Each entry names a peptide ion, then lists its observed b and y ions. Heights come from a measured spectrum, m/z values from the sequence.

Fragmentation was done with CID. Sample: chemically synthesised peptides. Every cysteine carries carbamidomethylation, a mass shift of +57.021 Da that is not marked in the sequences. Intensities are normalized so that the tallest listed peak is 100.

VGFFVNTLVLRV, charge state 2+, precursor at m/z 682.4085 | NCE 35
274.187 12 y(2)
304.166 5 b(3)
387.271 19 y(3)
451.234 15 b(4)
457.295 1 y(8)++
486.340 26 y(4)
530.829 1 y(9)++
550.302 16 b(5)
599.424 13 y(5)
604.364 8 y(10)++
623.869 100 b(11)++
632.874 4 y(11)++
664.345 11 b(6)
700.472 16 y(6)
765.393 2 b(7)
814.515 37 y(7)
878.477 10 b(8)
913.583 20 y(8)
977.545 10 b(9)
1060.651 11 y(9)
1090.630 11 b(10)
1207.720 1 y(10)
1246.731 1 b(11)
1264.741 1 y(11)

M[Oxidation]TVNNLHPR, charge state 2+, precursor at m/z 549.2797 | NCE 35
175.119 8 y(1)
249.090 15 b(2)
272.172 100 y(2)
348.159 9 b(3)
375.704 1 y(6)++
409.231 48 y(3)
425.238 8 y(7)++
462.202 4 b(4)
462.224 4 b(8)++
475.762 3 y(8)++
522.315 11 y(4)
576.245 3 b(5)
636.358 11 y(5)
689.329 14 b(6)
750.401 38 y(6)
826.388 85 b(7)
849.469 20 y(7)
923.440 2 b(8)
950.517 3 y(8)

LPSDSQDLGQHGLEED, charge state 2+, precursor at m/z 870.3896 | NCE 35
263.087 2 y(2)
298.176 2 b(3)
392.130 3 y(3)
413.203 11 b(4)
442.691 1 y(8)++
499.233 1 y(9)++
500.235 4 b(5)
505.214 3 y(4)
562.235 7 y(5)
589.775 9 b(11)++
618.286 14 b(12)++
628.294 7 b(6)
664.292 4 y(12)++
674.828 22 b(13)++
699.294 36 y(6)
721.805 8 y(13)++
739.350 58 b(14)++
743.321 47 b(7)
765.321 6 y(14)++
803.871 95 b(15)++
813.848 100 y(15)++
827.353 14 y(7)
856.405 14 b(8)
884.374 37 y(8)
913.426 3 b(9)
997.458 54 y(9)
1041.485 9 b(10)
1112.485 23 y(10)
1178.544 29 b(11)
1235.565 6 b(12)
1240.544 7 y(11)
1327.576 22 y(12)
1348.649 21 b(13)
1442.603 6 y(13)
1477.692 6 b(14)
1529.635 14 y(14)
1626.688 1 y(15)

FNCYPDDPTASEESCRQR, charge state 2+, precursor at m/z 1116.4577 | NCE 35
422.149 2 b(3)
459.279 1 y(3)
561.751 1 y(9)++
585.213 4 b(4)
612.275 1 y(10)++
619.309 1 y(4)
660.802 100 y(11)++
682.265 1 b(5)
706.341 2 y(5)
718.315 22 y(12)++
775.829 1 y(13)++
797.292 1 b(6)
824.355 3 y(14)++
835.384 2 y(6)
905.887 1 y(15)++
912.319 11 b(7)
964.427 1 y(7)
965.373 1 b(16)++
985.902 1 y(16)++
1009.372 2 b(8)
1029.402 1 b(17)++
1122.496 1 y(9)
1181.457 1 b(10)
1223.543 1 y(10)
1320.596 56 y(11)
1435.623 3 y(12)
1526.574 1 b(13)
1647.703 1 y(14)
1773.637 1 b(15)
1810.766 1 y(15)
1929.738 1 b(16)

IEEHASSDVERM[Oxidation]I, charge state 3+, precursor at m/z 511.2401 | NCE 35
243.134 9 b(2)
255.121 1 b(4)++
279.137 2 y(2)
282.644 2 y(4)++
290.640 2 b(5)++
332.178 14 y(5)++
334.156 5 b(6)++
372.177 1 b(3)
377.672 2 b(7)++
389.692 5 y(6)++
433.208 6 y(7)++
435.185 83 b(8)++
435.238 83 y(3)
476.724 5 y(8)++
484.720 18 b(9)++
549.241 10 b(10)++
564.281 100 y(4)
580.273 7 b(5)
580.772 7 y(10)++
627.291 18 b(11)++
645.293 44 y(11)++
663.349 23 y(5)
667.305 5 b(6)
700.809 72 b(12)++
709.814 26 y(12)++
754.337 5 b(7)
778.376 6 y(6)
865.408 4 y(7)
869.364 37 b(8)
952.440 2 y(8)
968.432 6 b(9)
1023.478 1 y(9)
1097.475 1 b(10)

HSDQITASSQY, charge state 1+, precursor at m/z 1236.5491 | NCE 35
397.172 3 y(3)
468.184 16 b(4)
484.204 5 y(4)
555.241 4 y(5)
581.268 57 b(5)
656.289 7 y(6)
682.315 22 b(6)
753.353 69 b(7)
769.373 4 y(7)
840.385 57 b(8)
897.431 11 y(8)
927.417 34 b(9)
1012.458 2 y(9)
1055.475 100 b(10)
1099.490 3 y(10)

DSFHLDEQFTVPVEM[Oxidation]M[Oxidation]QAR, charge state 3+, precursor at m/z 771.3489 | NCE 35
246.156 1 y(2)
261.129 1 y(4)++
334.646 1 y(5)++
350.135 1 b(3)
358.156 1 b(6)++
374.215 1 y(3)
399.168 1 y(6)++
422.677 1 b(7)++
448.702 1 y(7)++
486.707 1 b(8)++
487.194 1 b(4)
497.228 49 y(8)++
521.250 1 y(4)
546.762 5 y(9)++
560.241 3 b(9)++
597.286 3 y(10)++
600.278 1 b(5)
610.765 14 b(10)++
660.299 21 b(11)++
668.285 4 y(5)
670.820 2 y(11)++
708.825 3 b(12)++
715.305 3 b(6)
734.850 25 y(12)++
758.359 3 b(13)++
797.328 6 y(6)
799.371 5 y(13)++
822.881 1 b(14)++
844.347 3 b(7)
856.885 1 y(14)++
896.396 3 y(7)
896.398 3 b(15)++
913.427 1 y(15)++
969.916 2 b(16)++
972.406 3 b(8)
981.956 1 y(16)++
993.449 100 y(8)
1033.945 1 b(17)++
1055.490 1 y(17)++
1069.464 6 b(18)++
1092.518 3 y(9)
1099.006 1 y(18)++
1119.474 2 b(9)
1193.565 1 y(10)
1220.522 3 b(10)
1319.590 20 b(11)
1340.634 1 y(11)
1468.692 1 y(12)
1515.711 1 b(13)
1644.754 1 b(14)

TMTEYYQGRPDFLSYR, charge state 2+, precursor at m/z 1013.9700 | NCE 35
334.143 1 b(3)
338.182 1 y(2)
425.214 2 y(3)
463.186 1 b(4)
527.277 1 y(8)++
538.298 2 y(4)
555.788 1 y(9)++
614.277 1 b(10)++
626.249 1 b(5)
685.367 97 y(5)
701.349 2 y(11)++
745.324 6 b(12)++
782.881 31 y(12)++
789.312 1 b(6)
800.394 2 y(6)
801.867 1 b(13)++
845.383 1 b(14)++
847.402 5 y(13)++
897.446 33 y(7)
917.371 3 b(7)
963.446 1 y(15)++
974.392 2 b(8)
1053.548 2 y(8)
1110.569 2 y(9)
1130.494 14 b(9)
1227.546 1 b(10)
1238.628 1 y(10)
1342.573 100 b(11)
1401.691 1 y(11)
1489.642 3 b(12)
1564.754 1 y(12)
1602.726 6 b(13)
1689.758 3 b(14)
1693.797 1 y(13)
1794.845 1 y(14)
1852.821 6 b(15)

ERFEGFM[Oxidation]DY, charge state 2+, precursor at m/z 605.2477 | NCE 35
182.081 22 y(1)
286.151 9 b(2)
297.108 59 y(2)
310.145 10 b(5)++
383.680 1 b(6)++
433.219 7 b(3)
444.144 54 y(3)
457.197 7 b(7)++
514.711 100 b(8)++
540.726 1 y(8)++
562.262 42 b(4)
591.212 15 y(4)
619.283 9 b(5)
648.233 26 y(5)
766.352 41 b(6)
777.276 7 y(6)
913.387 69 b(7)
924.344 16 y(7)
1028.414 72 b(8)
1080.446 1 y(8)

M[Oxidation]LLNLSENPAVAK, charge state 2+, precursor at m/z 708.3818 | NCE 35
218.150 8 y(2)
261.127 13 b(2)
300.179 1 y(6)++
317.218 4 y(3)
374.211 34 b(3)
388.255 1 y(4)
408.217 1 y(8)++
485.308 21 y(5)
488.254 15 b(4)
521.780 1 y(10)++
578.322 4 y(11)++
599.351 21 y(6)
601.338 50 b(5)
634.864 1 y(12)++
688.370 8 b(6)
728.394 27 y(7)
815.426 100 y(8)
817.412 8 b(7)
928.510 38 y(9)
931.455 11 b(8)
1028.508 1 b(9)
1042.553 85 y(10)
1099.545 6 b(10)
1155.637 34 y(11)
1198.614 28 b(11)
1268.721 2 y(12)
1269.651 7 b(12)